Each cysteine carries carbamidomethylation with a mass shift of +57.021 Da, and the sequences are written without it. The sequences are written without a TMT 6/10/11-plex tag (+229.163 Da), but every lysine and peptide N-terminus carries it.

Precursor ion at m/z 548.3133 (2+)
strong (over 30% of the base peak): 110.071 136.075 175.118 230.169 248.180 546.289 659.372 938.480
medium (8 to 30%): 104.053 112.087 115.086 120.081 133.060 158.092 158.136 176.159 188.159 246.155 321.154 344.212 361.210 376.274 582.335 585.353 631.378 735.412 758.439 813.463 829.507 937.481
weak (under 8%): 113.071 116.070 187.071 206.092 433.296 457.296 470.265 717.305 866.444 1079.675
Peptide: MANLVYR
Confidence: 0.98
Could also be: nothing close
Formula: C46[13C]4H83N12[15N]O12S
Calculated monoisotopic mass: 1094.6109 Da
Explained intensity: 45%
Cleavages seen: 5 of 6
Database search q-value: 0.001
Precursor neutral mass: 1094.612 Da
Stretches of unproven order: A2-N3
Peak labels:
104.053	M immonium
112.087	R-NH3 immonium
136.075	Y immonium
158.092	y1-NH3
175.118	y1
230.169	intact tag
321.154	y2-NH3
361.210	b1
546.289	b3
631.378	a4
659.372	b4
735.412	y6
758.439	b5

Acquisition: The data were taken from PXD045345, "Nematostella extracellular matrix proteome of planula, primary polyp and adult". Derived from Nematostella vectensis. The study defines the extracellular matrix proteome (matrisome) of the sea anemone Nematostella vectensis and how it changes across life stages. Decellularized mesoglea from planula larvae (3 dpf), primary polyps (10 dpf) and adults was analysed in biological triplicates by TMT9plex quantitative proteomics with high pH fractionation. Sample conditions: material: decellularized mesoglea (extracellular matrix). Protease for the digest: trypsin. Source instrument: Q Exactive.